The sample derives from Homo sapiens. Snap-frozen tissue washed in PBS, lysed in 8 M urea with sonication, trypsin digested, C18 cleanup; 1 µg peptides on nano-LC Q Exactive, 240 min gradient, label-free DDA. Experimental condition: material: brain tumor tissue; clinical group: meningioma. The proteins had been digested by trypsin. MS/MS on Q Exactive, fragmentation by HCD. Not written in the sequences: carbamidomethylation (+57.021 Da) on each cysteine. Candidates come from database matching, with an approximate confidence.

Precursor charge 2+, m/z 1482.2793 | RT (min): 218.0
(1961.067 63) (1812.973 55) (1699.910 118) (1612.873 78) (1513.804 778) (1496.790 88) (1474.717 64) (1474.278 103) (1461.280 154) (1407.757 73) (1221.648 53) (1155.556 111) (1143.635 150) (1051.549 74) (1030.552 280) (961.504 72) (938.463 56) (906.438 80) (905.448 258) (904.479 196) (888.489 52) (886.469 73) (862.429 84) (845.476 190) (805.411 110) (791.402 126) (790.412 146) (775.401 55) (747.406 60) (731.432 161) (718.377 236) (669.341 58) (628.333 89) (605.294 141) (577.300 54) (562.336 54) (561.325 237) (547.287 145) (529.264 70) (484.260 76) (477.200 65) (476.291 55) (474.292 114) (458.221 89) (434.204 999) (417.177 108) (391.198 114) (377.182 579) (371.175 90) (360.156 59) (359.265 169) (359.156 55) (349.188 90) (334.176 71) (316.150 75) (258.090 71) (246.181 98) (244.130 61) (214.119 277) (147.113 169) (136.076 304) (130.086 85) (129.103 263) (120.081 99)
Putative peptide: [+43.0058]-GLYGIKDDVFLSVPCILGQNGISDLVK (0.90)
Molecular formula: C133H215N33O41S
Monoisotopic mass: 2962.5474 Da
Precursor error: -1.1 ppm
Bond coverage: 18 of 26
Source protein: L-lactate dehydrogenase A chain (LDHA, P00338)
Protein positions: 279-305
Species: Homo sapiens
Residues the ladder does not order: G1-L2, K6-D7, D8-F10, P14-I16, G18-Q19, G21-I22
Fragment annotation: 120.081 [immonium F], 129.103 [y_1-H2O], 130.086 [y_1-NH3], 136.076 [immonium Y], 147.113 [y_1], 214.119 [b_2], 244.130 [internal-KD], 246.181 [y_2], 258.090 [internal-PC], 316.150 [internal-ISD], 334.176 [internal-LYG], 349.188 [a_3], 359.156 [internal-KDD], 359.265 [y_3], 371.175 [internal-PCI], 377.182 [b_3], 434.204 [b_4], 474.292 [y_4], 477.200 [internal-DDVF], 484.260 [internal-PCIL], 547.287 [b_5], 561.325 [y_5], 669.341 [internal-PCILGQ], 731.432 [y_7], 790.412 [b_7], 845.476 [y_8], 1030.552 [y_10], 1143.635 [y_11], 1496.790 [y_14-NH3], 1513.804 [y_14], 1612.873 [y_15], 1699.910 [y_16], 1812.973 [y_17]